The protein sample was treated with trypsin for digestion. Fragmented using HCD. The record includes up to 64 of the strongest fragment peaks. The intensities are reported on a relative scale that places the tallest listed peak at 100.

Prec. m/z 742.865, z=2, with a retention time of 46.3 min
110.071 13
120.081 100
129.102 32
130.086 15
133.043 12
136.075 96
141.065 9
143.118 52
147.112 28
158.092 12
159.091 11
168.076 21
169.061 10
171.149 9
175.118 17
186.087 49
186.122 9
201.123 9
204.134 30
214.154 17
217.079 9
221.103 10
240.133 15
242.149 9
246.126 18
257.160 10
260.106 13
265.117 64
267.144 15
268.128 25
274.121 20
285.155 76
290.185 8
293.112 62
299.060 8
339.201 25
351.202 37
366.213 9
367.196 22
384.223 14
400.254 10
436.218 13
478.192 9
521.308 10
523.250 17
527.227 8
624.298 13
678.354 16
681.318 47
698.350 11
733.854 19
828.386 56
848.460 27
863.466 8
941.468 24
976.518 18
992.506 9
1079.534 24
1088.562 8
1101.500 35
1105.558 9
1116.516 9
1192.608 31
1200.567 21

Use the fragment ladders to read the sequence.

In neutral form, the 2+ precursor at m/z 742.865 has a mass of 1483.715 Da.

Reading the y ions from the C-terminus, with water plus a proton (19.018) as the start:
y1 147.112: +128.094 = K
y2 204.134: +57.022 = G
y3 351.202: +147.068 = F
y5 523.250: +172.048 = maybe D + G; order not shown
y6 624.298: +101.048 = T
y7 681.318: +57.020 = G
y8 828.386: +147.068 = F
y9 941.468: +113.082 = L/I
y10 1101.500: +160.032 = C(+57.02)
y11 1200.567: +99.067 = V
MH+ - last y ion: 284.16 = maybe Q + R; order not shown

b series, read from the N-terminus, starting from a proton (1.007):
b2 186.087: +185.080 = maybe A + N, or G + Q; order not shown
b3 285.155: +99.068 = V
b4 384.223: +99.068 = V

Combined: [185.080]VVC(cam)LFGT[172.048]FGK. These steps give only the mass of each gap. Each L may be isoleucine.

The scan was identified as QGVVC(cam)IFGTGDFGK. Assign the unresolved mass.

185.080: QG, 185.080 by calculation
172.048: GD, 172.048 by calculation
The whole peptide comes to 1483.713 Da, against 1483.715 measured.

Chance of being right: 99%
Peak identities: y1 at 147.112, y2 at 204.134, y3 at 351.202, y5 at 523.250, y6 at 624.298, y7 at 681.318, y8 at 828.386, y9 at 941.468, y10 at 1101.500, y11 at 1200.567, b2 at 186.087, b3 at 285.155, b4 at 384.223, y1-H2O at 129.102, y1-NH3 at 130.086, y2-H2O at 186.122, b2-H2O at 168.076, b2-NH3 at 169.061, b3-H2O at 267.144, b3-NH3 at 268.128, b4-H2O at 366.213, b4-NH3 at 367.196, b5-NH3 at 527.227, b11-H2O at 1116.516, a2 at 158.092, a3 at 257.160, prec-H2O++ at 733.854, internal C(cam)I-CO at 246.126, internal VC(cam) at 260.106, internal C(cam)I at 274.121, immonium F at 120.081, immonium C(cam) at 133.043